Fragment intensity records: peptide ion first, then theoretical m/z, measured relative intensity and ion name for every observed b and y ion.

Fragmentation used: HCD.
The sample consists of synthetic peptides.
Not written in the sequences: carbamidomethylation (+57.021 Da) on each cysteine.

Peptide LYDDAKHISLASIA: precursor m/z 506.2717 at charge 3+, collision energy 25
203.139 8 y_2
277.155 15 b_2
392.182 4 b_3
505.803 6 y_10²⁺
507.209 2 b_4
522.261 4 b_9²⁺
578.246 1 b_5
578.803 9 b_10²⁺
614.322 23 b_11²⁺
620.830 2 y_12²⁺
657.838 100 b_12²⁺
702.362 2 y_13²⁺
714.380 8 b_13²⁺
956.484 2 b_8
1043.516 2 b_9
1314.669 1 b_12

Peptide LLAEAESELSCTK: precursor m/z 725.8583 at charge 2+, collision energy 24
147.113 6 y_1
227.175 100 b_2
248.160 9 y_2
298.213 38 b_3
408.191 18 y_3
427.255 28 b_4
495.223 43 y_4
498.292 16 b_5
512.734 3 y_9²⁺
577.256 3 y_10²⁺
608.307 23 y_5
612.774 30 y_11²⁺
627.335 14 b_6
669.316 11 y_12²⁺
714.367 4 b_7
737.350 17 y_6
824.382 56 y_7
843.409 8 b_8
953.424 54 y_8
956.494 8 b_9
1024.462 70 y_9
1043.526 3 b_10
1153.504 41 y_10
1224.541 97 y_11
1337.625 5 y_12

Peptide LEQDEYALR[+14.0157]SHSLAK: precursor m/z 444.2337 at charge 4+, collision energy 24
147.113 8 y_1
218.150 8 y_2
243.134 51 b_2
278.166 2 y_5²⁺
331.234 3 y_3
332.870 5 y_9³⁺
371.193 5 b_3
387.224 11 y_10³⁺
406.741 8 y_7²⁺
418.266 10 y_4
430.238 2 y_11³⁺
463.283 35 y_8²⁺
468.581 21 y_12³⁺
486.219 8 b_4
498.801 100 y_9²⁺
511.267 43 y_13³⁺
543.274 7 b_14³⁺
554.281 9 y_14³⁺
580.333 80 y_10²⁺
615.262 9 b_5
642.357 4 y_6
644.854 29 y_11²⁺
702.367 62 y_12²⁺
766.397 1 y_13²⁺
778.325 2 b_6

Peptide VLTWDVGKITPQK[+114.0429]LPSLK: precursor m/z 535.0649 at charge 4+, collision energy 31
147.113 7 y_1
213.160 28 b_2
222.644 3 y_4²⁺
279.186 2 y_5²⁺
314.207 3 b_3
347.229 3 y_3
400.255 3 y_6²⁺
444.282 47 y_4
456.285 1 y_11³⁺
508.315 2 y_13³⁺
512.811 27 y_8²⁺
557.366 15 y_5
563.335 4 y_9²⁺
605.845 1 b_11²⁺
608.684 9 y_15³⁺
615.314 3 b_5
642.367 16 y_16³⁺
680.061 3 y_17³⁺
683.924 5 y_11²⁺
712.435 31 y_12²⁺
761.969 25 y_13²⁺
790.943 3 b_13²⁺
799.504 11 y_6
819.483 100 y_14²⁺
912.523 24 y_15²⁺
927.562 2 y_7
963.046 4 y_16²⁺
1024.615 21 y_8
1125.663 10 y_9
1238.747 4 y_10

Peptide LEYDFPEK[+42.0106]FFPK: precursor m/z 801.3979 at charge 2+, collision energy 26
147.113 2 y_1
243.134 52 b_2
244.166 17 y_2
391.234 9 y_3
406.197 5 b_3
467.755 10 y_7²⁺
521.224 14 b_4
538.302 6 y_4
541.289 16 y_8²⁺
668.293 7 b_5
680.335 8 y_10²⁺
708.408 5 y_5
837.451 5 y_6
934.503 100 y_7
1064.494 1 b_8
1081.572 28 y_8
1196.599 24 y_9
1211.562 2 b_9
1358.630 2 b_10
1359.662 32 y_10
1488.705 2 y_11

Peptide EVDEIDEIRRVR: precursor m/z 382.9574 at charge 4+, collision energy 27
175.119 4 y_1
229.118 3 b_2
233.829 3 y_5³⁺
274.187 1 y_2
276.844 12 y_6³⁺
315.186 9 y_7³⁺
350.240 9 y_5²⁺
352.881 27 y_8³⁺
395.895 18 y_9³⁺
414.762 12 y_6²⁺
434.237 100 y_10³⁺
467.260 2 y_11³⁺
472.275 32 y_7²⁺
528.817 44 y_8²⁺
593.339 7 y_9²⁺
650.852 4 y_10²⁺

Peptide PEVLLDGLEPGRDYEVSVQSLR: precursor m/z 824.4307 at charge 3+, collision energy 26
175.119 2 y_1
227.103 51 b_2
326.171 49 b_3
439.255 27 b_4
552.339 13 b_5
667.366 13 b_6
689.394 5 y_6
724.388 2 b_7
753.389 53 y_13²⁺
788.462 5 y_7
817.910 22 y_14²⁺
837.472 4 b_8
842.415 4 b_15²⁺
874.452 9 y_15²⁺
902.963 75 y_16²⁺
917.505 2 y_8
960.477 100 y_17²⁺
966.514 7 b_9
1017.019 84 y_18²⁺
1073.561 65 y_19²⁺
1080.568 2 y_9
1123.095 65 y_20²⁺
1187.616 18 y_21²⁺

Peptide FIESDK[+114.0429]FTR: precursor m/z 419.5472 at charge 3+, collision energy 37
175.119 53 y_1
261.160 15 b_2
276.167 52 y_2
333.190 5 y_4²⁺
423.235 100 y_3
665.373 14 y_4
780.400 9 y_5
867.432 24 y_6
996.474 9 y_7

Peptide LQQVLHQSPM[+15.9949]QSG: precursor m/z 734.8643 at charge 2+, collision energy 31
163.071 11 y_2
242.150 100 b_2
291.130 22 y_3
370.208 53 b_3
438.165 13 y_4
469.277 24 b_4
535.218 86 y_5
589.803 22 b_10²⁺
622.250 17 y_6
653.832 12 b_11²⁺
719.420 20 b_6
847.478 23 b_7
887.368 17 y_8
934.510 97 b_8
1000.452 10 y_9
1099.520 21 y_10
1178.599 31 b_10
1227.579 22 y_11

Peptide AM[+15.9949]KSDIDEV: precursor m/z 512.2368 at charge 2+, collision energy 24
118.086 40 y_1
219.080 10 b_2
247.129 15 y_2
347.175 5 b_3
362.156 11 y_3
389.176 30 b_7²⁺
453.697 100 b_8²⁺
549.234 9 b_5
662.318 30 b_6
777.345 64 b_7
805.394 23 y_7
906.387 80 b_8
952.429 4 y_8

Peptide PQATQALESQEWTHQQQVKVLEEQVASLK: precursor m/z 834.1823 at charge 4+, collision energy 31
147.113 25 y_1
226.119 100 b_2
260.197 10 y_2
297.156 46 b_3
347.229 22 y_3
398.203 14 b_4
418.266 24 y_4
517.334 8 y_5
526.262 17 b_5
597.299 36 b_6
645.393 10 y_6
710.383 20 b_7
773.389 8 b_20³⁺
774.436 22 y_7
832.434 10 y_21³⁺
839.426 17 b_8
863.989 5 y_15²⁺
868.405 5 b_15²⁺
875.449 8 y_22³⁺
903.478 37 y_8
913.143 5 y_23³⁺
926.458 5 b_9
932.518 24 y_16²⁺
936.822 7 y_24³⁺
983.042 25 y_17²⁺
996.464 17 b_17²⁺
1013.191 5 y_26³⁺
1016.562 47 y_9
1025.511 5 b_27³⁺
1036.870 10 y_27³⁺
1045.998 17 b_18²⁺
1054.516 7 b_10
1076.081 19 y_18²⁺
1110.046 7 b_19²⁺
1115.631 34 y_10
1140.603 19 y_19²⁺
1183.559 5 b_11
1243.726 17 y_11
1248.148 17 y_21²⁺
1312.669 17 y_22²⁺
1342.794 5 y_12
1369.211 10 y_23²⁺
1404.730 5 y_24²⁺

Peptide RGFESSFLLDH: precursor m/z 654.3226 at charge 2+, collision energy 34
156.077 100 y_1
271.104 52 y_2
384.188 12 y_3
490.241 6 b_4
497.272 3 y_4
577.273 2 b_5
664.305 11 b_6
811.373 28 b_7
924.457 29 b_8
1037.542 17 b_9
1152.568 54 b_10

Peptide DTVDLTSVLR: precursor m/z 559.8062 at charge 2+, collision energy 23
175.119 5 y_1
217.082 34 b_2
288.203 7 y_2
316.150 9 b_3
387.271 6 y_3
431.177 24 b_4
451.769 22 y_8²⁺
474.303 28 y_4
502.293 2 y_9²⁺
544.261 16 b_5
575.351 70 y_5
645.309 7 b_6
688.435 32 y_6
803.462 100 y_7
902.531 40 y_8

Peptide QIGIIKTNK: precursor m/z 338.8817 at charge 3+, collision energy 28
147.113 24 y_1
242.150 3 b_2
245.653 7 y_4²⁺
261.156 27 y_2
299.171 9 b_3
302.195 49 y_5²⁺
358.737 10 y_6²⁺
362.203 98 y_3
387.248 100 y_7²⁺
412.255 1 b_4
434.766 7 b_8²⁺
443.790 7 y_8²⁺
490.298 93 y_4
603.382 87 y_5
716.466 3 y_6
773.488 12 y_7